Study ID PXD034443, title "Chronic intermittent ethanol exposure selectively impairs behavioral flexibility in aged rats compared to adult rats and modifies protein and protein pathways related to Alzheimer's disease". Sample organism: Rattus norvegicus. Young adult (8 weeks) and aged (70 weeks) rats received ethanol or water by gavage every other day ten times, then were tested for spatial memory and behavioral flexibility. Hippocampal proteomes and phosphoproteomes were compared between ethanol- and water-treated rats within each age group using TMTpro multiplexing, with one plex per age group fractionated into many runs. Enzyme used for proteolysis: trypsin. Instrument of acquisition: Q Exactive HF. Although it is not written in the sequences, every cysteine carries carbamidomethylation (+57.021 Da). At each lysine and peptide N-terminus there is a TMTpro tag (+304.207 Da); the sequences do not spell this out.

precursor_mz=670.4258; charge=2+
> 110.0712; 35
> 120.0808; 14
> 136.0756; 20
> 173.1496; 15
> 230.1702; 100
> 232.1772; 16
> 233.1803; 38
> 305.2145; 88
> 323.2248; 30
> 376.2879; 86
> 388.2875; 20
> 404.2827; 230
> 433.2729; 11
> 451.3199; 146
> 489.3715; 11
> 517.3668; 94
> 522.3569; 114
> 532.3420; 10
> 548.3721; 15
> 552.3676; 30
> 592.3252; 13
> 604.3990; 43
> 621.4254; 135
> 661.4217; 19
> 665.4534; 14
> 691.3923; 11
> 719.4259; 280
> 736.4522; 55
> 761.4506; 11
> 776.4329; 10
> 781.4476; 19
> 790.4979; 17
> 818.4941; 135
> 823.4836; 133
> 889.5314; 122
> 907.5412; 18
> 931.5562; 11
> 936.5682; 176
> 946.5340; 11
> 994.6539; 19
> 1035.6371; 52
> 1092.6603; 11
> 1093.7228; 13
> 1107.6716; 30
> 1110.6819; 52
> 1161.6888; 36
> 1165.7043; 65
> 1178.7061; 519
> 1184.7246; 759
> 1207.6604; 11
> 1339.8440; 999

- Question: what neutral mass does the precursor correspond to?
  Computed: 1338.837 Da. Method: (m/z − 1.00728) × 2.

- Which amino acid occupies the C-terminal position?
  Lysine, written K.

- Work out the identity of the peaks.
  451.3199  y1
522.3569  y2
621.4254  y3
736.4522  y4
823.4836  y5
936.5682  y6
404.2827  b1
517.3668  b2
604.3990  b3
719.4259  b4
818.4941  b5
889.5314  b6
376.2879  a1
489.3715  a2
790.4979  a5
661.4217  prec-H2O^2+
1339.8440  prec
305.2145  cleaved tag

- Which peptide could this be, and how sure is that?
  VLSDVAK
Match confidence: firm, 99%
Other contenders: none

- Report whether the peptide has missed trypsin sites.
  No, none.

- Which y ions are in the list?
  y1, y2, y3, y4, y5 and y6.

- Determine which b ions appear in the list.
  b1, b2, b3, b4, b5 and b6.

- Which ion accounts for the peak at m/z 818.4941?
  Peak m/z 818.4941 -> b5: the first 5 residues (VLSDV), charge 1+.